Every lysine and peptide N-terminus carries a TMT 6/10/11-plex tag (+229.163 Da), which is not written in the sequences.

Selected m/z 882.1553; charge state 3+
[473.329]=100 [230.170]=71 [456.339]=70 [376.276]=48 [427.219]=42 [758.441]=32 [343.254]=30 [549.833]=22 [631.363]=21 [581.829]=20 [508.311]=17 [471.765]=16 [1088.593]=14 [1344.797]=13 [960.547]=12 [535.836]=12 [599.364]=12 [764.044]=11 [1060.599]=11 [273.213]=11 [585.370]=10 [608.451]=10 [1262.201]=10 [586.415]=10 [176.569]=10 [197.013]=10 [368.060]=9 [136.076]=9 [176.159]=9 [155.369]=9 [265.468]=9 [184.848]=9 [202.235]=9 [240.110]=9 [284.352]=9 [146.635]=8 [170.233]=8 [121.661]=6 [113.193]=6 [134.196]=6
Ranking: {"KLEEGM[+15.9949]VFTEYEQIPK": "very likely"}
Mods: oxidation on M6 | Precursor mass error: +0.1 ppm | Matched intensity: 41% | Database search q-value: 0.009 | Order not shown by the fragments: K1-G5, F8-Q13
Fragment ions: Imm-Y = 136.076, whole tag = 230.170, y1 = 376.276, y2 = 473.329, b5++ = 508.311, b6++ = 581.829, y3 = 586.415, b7++ = 631.363, b8-CH4SO = 1344.797

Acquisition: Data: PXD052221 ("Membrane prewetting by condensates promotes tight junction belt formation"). Organism: Canis lupus familiaris. Sample details: strain: MDCK-II. enzyme=trypsin. The data come from Orbitrap Fusion Lumos.